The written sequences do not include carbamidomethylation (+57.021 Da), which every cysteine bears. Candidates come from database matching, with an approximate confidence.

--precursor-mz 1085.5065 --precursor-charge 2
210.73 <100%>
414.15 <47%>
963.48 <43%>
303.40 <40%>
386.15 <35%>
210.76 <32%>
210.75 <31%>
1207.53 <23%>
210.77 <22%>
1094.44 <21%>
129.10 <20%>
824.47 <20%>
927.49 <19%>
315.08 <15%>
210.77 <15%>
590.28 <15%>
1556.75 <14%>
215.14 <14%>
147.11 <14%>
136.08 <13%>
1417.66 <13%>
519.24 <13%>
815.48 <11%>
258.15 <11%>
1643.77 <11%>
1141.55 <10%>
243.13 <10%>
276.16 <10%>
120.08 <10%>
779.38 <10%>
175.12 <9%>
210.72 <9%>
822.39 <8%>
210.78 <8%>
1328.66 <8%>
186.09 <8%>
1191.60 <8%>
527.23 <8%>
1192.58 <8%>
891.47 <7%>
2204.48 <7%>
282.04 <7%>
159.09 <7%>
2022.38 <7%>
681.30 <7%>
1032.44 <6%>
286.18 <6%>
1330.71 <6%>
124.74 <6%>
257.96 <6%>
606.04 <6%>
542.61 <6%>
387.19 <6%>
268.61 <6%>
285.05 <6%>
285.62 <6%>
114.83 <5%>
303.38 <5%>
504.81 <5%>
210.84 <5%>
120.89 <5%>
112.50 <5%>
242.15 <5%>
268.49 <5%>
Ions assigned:
mz,ion
147.11,y1
276.16,y2
519.24,y4
590.28,y5
963.48,y8
1191.60,y10
1328.66,y11
1556.75,y13
1643.77,y14
822.39,y14²⁺
315.08,b3
414.15,b4
527.23,b5
1094.44,b10
1207.53,b11
1417.66,b13
129.10,y1-H2O
258.15,y2-H2O
387.19,y3-H2O
386.15,a4
136.08,immonium Y
Match: CGN(-nh3)VISPMHDIPLYANEEK (confidence 75%)
Neutral mass: 2168.998 Da

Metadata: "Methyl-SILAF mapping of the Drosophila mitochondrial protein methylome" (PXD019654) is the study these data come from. Taxonomy: Drosophila melanogaster. Digestion was done with trypsin. Which fragmentation method? HCD.